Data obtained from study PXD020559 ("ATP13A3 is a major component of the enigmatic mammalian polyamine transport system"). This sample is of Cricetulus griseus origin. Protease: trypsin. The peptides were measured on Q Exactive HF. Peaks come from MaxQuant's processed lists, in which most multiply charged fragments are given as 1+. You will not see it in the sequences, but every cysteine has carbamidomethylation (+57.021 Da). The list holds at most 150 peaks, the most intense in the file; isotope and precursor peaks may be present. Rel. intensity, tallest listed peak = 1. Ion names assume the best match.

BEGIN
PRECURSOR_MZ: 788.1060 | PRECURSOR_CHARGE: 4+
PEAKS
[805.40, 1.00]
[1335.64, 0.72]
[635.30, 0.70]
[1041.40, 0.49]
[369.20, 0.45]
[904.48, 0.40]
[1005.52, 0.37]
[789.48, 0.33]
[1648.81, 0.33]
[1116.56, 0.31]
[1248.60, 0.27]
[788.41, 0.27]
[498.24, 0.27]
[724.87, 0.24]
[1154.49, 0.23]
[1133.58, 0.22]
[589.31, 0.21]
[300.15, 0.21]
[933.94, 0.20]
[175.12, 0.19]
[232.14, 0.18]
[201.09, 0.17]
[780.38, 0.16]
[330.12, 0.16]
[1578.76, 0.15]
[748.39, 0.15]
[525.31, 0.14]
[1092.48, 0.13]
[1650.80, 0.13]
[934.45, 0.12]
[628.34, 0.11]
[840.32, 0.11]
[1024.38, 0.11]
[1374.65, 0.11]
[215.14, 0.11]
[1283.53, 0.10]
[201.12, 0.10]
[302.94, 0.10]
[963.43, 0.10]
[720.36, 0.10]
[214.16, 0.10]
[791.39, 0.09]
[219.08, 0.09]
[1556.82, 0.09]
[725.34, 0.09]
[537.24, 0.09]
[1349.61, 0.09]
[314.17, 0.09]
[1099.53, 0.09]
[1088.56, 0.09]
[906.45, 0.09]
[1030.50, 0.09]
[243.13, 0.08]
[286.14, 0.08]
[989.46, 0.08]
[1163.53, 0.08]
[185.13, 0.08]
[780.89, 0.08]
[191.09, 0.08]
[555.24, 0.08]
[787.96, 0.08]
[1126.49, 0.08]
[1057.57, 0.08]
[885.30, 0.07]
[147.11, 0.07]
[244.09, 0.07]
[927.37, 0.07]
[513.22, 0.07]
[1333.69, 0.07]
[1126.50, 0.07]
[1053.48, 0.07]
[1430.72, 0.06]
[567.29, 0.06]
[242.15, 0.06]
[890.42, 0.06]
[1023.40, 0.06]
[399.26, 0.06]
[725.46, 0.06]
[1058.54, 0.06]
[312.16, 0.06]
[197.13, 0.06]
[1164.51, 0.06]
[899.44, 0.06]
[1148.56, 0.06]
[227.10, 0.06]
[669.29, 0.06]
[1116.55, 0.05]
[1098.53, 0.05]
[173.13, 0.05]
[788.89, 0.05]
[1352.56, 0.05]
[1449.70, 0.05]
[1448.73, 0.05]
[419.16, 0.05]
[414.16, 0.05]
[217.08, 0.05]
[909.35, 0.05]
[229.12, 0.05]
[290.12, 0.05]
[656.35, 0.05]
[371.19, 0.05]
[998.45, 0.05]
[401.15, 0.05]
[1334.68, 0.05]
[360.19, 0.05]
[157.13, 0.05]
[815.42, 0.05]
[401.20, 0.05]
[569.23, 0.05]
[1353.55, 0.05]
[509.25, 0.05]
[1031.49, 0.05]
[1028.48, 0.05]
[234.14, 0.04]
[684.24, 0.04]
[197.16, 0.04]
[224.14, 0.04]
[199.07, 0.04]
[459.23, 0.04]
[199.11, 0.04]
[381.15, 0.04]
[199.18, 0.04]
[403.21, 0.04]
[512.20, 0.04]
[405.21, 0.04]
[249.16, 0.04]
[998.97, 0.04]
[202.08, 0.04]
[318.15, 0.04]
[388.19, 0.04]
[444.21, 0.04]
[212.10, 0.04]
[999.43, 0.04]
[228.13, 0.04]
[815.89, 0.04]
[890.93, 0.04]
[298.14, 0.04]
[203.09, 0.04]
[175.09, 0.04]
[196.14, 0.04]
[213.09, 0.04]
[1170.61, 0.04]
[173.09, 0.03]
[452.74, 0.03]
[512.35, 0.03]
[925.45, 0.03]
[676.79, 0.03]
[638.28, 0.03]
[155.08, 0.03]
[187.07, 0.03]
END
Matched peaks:
y1	175.12
y2	232.14
y3	369.20
y4	498.24
y5	635.30
y5^2	318.15
y6	748.39
y7	805.40
y7^2	403.21
y8	904.48
y8^2	452.74
y9	1005.52
y10	1133.58
y10^2	567.29
y11	1248.60
y12	1335.64
y13	1448.73
y13^2	724.87
y15	1648.81
y16^2	890.42
y17^2	933.94
b5	537.24
b8	840.32
b9	927.37
b10	1041.40
b11	1154.49
b12	1283.53
y10-17	1116.56
y13-18	1430.72
y14-18^2	780.38
y15-18^2	815.89
y18-18^2	989.46
b9-18	909.35
b10-18	1023.40
b10-17	1024.38
b10-18^2	512.20
b11-17^2	569.23
b13-18	1352.56
b13-18^2	676.79
a5	509.25
a11	1126.49
AE-28 internal	173.09
LS-28 internal	173.13
MA-28 internal	175.09
SM-28 internal	191.09
ES-18 internal	199.07
AE internal	201.09
LS internal	201.12
SN internal	202.08
MA internal	203.09
LE-28 internal	215.14
ES internal	217.08
SM internal	219.08
NL internal	228.13
LE internal	243.13
NE internal	244.09
SMA internal	290.12
AEL internal	314.17
NEH internal	381.15
AELS internal	401.20
ESMA internal	419.16
SNLE internal	444.21
Likeliest peptide: GVNEHMGDSNLESMAELSDQTVGIHEHGR
Confidence: 99%
Mods: none; Calculated mass: 3148.3938 Da; Explained intensity: 60%; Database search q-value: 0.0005; Precursor neutral mass: 3148.395 Da; Order taken from the database: G1-H5, M6-D8, A15-E16